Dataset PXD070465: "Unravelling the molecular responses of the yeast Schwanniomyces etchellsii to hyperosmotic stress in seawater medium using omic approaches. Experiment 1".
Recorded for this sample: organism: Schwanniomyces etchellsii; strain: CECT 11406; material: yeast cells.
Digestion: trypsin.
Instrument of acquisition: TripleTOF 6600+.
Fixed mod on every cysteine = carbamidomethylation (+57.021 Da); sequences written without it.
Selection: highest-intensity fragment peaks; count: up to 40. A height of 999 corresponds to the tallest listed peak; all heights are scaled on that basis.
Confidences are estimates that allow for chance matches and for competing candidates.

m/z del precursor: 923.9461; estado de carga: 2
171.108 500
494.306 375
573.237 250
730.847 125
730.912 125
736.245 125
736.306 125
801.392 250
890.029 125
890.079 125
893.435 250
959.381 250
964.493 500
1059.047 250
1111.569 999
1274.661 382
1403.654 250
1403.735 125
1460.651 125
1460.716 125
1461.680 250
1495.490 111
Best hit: AVESGEYFNENLFSIK
How sure: 90%
Also possible: n/a
Bond coverage: 6 of 15 | Measured neutral mass: 1845.878 Da | Order not fixed by the main ion series: A1-S4, N9-L12, F13-K16
Peak identities:
y(4)	494.306
y(8)	964.493
y(9)	1111.569
y(10)	1274.661
y(11)	1403.654
y(12)	1460.716
y(12)++	730.847
b(6)	573.237
b(7)	736.306